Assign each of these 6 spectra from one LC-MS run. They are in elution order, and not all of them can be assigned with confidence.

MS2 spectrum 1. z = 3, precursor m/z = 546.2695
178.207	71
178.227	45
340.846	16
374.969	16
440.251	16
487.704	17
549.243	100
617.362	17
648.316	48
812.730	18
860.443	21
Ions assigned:
- 549.243: b5
- 617.362: y4
- 648.316: b6
- 860.443: y6
Putative peptide: RGGYDVENEEK[GG]VK
P(correct): 0.85
Runners-up: RGGYDVENEEKVK[GG] [0.05]
Same sequence; the site is what is uncertain.
Share of listed intensity explained: 48%
Order taken from the database: R1-D5, N8-E9, E10-K13

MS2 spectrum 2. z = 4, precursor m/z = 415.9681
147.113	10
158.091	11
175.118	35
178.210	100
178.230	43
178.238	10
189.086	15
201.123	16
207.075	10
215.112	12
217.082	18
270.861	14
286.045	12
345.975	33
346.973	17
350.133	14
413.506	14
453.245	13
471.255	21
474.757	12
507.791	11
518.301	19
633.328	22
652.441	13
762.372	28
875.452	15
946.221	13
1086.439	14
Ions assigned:
- 158.091: y1-NH3
- 175.118: y1
- 453.245: b5-H2O
- 471.255: b5
- 518.301: y3
- 633.328: y4
- 762.372: y5
- 875.452: y6
Putative peptide: KGPSTVTDLEDTK[GG]R
P(correct): 0.90
Runners-up: nothing close
Share of listed intensity explained: 29%
Order taken from the database: K1-T5, V6-D8, T12-K13

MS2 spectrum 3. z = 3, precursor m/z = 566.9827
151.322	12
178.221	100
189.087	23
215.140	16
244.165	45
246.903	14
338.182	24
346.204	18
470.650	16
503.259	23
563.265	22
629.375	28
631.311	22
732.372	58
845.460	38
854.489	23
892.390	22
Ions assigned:
- 215.140: int. IT
- 244.165: y2
- 503.259: y4
- 631.311: y5
- 732.372: y6
- 845.460: y7
- 854.489: b7
Putative peptide: KGQNLAK[GG]ITQQMPK
P(correct): 0.85
Runners-up: K[GG]GQNLAKITQQMPK [0.05]
Same sequence; the site is what is uncertain.
Share of listed intensity explained: 45%
Order taken from the database: K1-K7, Q11-M12, P13-K14

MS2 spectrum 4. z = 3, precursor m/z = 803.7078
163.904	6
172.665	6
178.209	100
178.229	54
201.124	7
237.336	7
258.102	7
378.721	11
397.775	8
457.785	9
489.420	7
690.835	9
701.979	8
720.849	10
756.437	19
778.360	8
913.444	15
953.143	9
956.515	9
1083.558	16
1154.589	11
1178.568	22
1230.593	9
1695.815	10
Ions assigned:
- 378.721: y5²⁺
- 756.437: y5
- 1178.568: y8
- 1695.815: y13
Putative peptide: AGEDLEVSEGLMC[Carbamidomethyl]FDPK[GG]ELR
P(correct): 0.60
Runners-up: nothing close

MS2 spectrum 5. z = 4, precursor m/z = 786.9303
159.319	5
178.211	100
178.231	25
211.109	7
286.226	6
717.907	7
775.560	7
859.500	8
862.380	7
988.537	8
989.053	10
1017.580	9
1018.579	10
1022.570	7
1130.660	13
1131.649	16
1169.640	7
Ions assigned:
- 717.907: b12²⁺
- 859.500: y7
- 988.537: b17²⁺
- 1022.570: y8
- 1169.640: y9
Putative peptide: ILNK[GG]PVGLKDLESIDPEFYNSLIWVK
P(correct): 0.30
Runners-up: ILNKPVGLK[GG]DLESIDPEFYNSLIWVK [0.25]
Same sequence; the site is what is uncertain.

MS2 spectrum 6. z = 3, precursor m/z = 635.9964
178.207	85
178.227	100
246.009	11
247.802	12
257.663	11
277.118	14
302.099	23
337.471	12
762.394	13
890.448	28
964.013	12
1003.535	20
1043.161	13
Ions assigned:
- 302.099: b3
- 762.394: y5
- 890.448: y6
- 1003.535: y7
Putative peptide: DGELFEIVIQK[GG]MVDR
P(correct): 0.90
Runners-up: nothing close
Share of listed intensity explained: 24%
Order taken from the database: D1-E3, L4-V8, K11-R15

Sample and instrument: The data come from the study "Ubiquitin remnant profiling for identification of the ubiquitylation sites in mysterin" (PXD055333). Source species: Homo sapiens. Conditions of this sample: strain: HEK293T; material: cells; genotype: mysterin wild type overexpression; extract: K-ε-GG ubiquitin remnant peptide enrichment. Protein digestion was performed with trypsin. Precursors were fragmented using HCD; instrument: Orbitrap Fusion Lumos.